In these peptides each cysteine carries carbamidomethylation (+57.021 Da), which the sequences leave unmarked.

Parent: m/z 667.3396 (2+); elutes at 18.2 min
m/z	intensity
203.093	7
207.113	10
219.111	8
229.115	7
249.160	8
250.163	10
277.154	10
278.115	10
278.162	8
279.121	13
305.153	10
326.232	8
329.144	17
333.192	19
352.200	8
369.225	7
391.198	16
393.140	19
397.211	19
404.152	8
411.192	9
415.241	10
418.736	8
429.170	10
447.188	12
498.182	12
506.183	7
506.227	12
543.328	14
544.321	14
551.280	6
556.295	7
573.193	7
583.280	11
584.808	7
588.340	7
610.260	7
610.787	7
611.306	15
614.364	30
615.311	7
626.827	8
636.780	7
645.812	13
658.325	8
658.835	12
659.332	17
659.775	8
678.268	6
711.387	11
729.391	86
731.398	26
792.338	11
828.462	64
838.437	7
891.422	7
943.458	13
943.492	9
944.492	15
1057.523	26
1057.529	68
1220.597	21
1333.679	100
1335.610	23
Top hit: IYNDVDAPLWK 0.99
Mods: none
Precursor error: -5.1 ppm
Bonds covered: 8 of 10
From protein: Glycoside hydrolase family 31 (Amuc_1008, B2UQU9)
Protein's organism: Akkermansia muciniphila
Measured neutral mass: 1332.665 Da
Fragment assignments: 249.160 -> a(2); 277.154 -> b(2); 329.144 -> int. NDV; 333.192 -> y(2); 391.198 -> b(3); 393.140 -> int. YND; 397.211 -> int. DAPL; 506.227 -> b(4); 543.328 -> y(4); 614.364 -> y(5); 658.835 -> prec-17^2; 659.332 -> prec-17^2 M+1; 711.387 -> y(6)-18; 729.391 -> y(6); 828.462 -> y(7); 943.492 -> y(8); 1057.529 -> y(9); 1220.597 -> y(10); 1333.679 -> prec

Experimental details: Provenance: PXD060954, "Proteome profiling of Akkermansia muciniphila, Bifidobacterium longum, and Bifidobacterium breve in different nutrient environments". Species sampled: Akkermansia muciniphila ATCC BAA-835. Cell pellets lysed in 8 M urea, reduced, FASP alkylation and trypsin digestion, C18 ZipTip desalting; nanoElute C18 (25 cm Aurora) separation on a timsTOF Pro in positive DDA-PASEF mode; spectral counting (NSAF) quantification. The enzyme used for digestion was trypsin. The experiment used timsTOF Pro as its mass spectrometer.